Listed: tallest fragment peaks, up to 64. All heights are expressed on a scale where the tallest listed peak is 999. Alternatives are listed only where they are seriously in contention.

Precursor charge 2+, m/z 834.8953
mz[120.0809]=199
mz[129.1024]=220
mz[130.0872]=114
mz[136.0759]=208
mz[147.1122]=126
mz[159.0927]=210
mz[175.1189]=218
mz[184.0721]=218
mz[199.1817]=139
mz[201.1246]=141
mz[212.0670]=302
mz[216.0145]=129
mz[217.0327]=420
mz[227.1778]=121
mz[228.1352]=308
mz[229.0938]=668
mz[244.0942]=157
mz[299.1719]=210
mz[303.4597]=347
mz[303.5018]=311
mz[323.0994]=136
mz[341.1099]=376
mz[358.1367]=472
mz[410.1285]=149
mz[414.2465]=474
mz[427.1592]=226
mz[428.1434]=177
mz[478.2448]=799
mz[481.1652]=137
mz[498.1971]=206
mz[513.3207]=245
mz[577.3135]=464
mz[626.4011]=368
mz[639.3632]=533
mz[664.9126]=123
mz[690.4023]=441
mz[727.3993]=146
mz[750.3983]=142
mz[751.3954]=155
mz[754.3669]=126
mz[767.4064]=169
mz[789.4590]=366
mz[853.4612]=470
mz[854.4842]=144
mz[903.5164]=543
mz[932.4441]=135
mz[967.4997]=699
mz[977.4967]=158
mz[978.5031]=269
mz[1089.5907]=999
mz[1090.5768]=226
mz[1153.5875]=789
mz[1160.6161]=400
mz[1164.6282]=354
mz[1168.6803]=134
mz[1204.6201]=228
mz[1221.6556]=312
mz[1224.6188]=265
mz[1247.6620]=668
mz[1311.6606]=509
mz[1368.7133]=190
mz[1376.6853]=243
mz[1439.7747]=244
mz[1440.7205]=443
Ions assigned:
136.0759 immonium Y
159.0927 immonium W
175.1189 y1
212.0670 b2-NH3
229.0938 b2
244.0942 int(NE)
341.1099 b3-NH3
358.1367 b3
414.2465 y4-CH4SO
427.1592 b4-H2O
428.1434 b4-NH3
478.2448 y4
498.1971 b5-H2O
577.3135 y5
626.4011 y6-CH4SO
690.4023 y6
789.4590 y7-CH4SO
853.4612 y7
967.4997 y8
1089.5907 y9-CH4SO
1153.5875 y9
1160.6161 y10-CH4SO
1224.6188 y10
1247.6620 y11-CH4SO
1311.6606 y11
Rank 1: NNESAWNYLVGVM(+15.99)R
ID confidence: high
PTMs: oxidation on M13
Elemental formula: C72H109N21O23S
Mass error: +2.1 ppm
Matched intensity: 56%
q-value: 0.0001
Protein match: Protein farnesyltransferase/geranylgeranyltransferase type-1 subunit alpha (Fnta, Q9VR31)
Location: 223-236
Species: Drosophila melanogaster
Neutral mass: 1667.776 Da
Order not shown by the fragments: G11-M13

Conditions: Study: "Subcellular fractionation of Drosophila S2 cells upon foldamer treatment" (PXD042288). Sample species: Drosophila melanogaster. Sample details: material: cultured cells; medium: Schneider's Drosophila medium; time: 48 h. Enzyme: trypsin. Mass spectrometer Q Exactive HF, fragmentation HCD.